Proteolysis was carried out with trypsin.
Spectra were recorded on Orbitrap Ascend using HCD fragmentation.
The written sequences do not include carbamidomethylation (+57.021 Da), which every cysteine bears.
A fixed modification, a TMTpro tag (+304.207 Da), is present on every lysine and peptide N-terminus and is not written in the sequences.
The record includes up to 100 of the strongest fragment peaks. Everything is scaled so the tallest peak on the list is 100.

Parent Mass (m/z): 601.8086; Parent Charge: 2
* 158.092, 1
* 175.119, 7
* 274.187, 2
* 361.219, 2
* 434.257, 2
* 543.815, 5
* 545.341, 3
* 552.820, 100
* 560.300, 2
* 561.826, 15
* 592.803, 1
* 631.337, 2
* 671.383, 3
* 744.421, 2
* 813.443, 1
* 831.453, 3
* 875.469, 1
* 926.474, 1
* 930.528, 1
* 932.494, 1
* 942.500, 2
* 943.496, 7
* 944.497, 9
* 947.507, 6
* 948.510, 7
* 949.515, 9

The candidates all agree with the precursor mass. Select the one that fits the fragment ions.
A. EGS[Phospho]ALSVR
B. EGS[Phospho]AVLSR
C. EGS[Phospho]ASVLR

Choice A, EGS[Phospho]ALSVR.

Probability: 99%
Labelled peaks: prec-H3PO4++ 552.820 | y1 175.119 | y7-H3PO4 671.383 | y5 545.341 | b6-H3PO4 831.453 | b4-H3PO4 631.337 | b3-H3PO4 560.300 | b5-H3PO4 744.421 | y2 274.187 | y3 361.219 | b1 434.257 | b7-H3PO4 930.528 | y1-NH3 158.092 | prec-H2O++ 592.803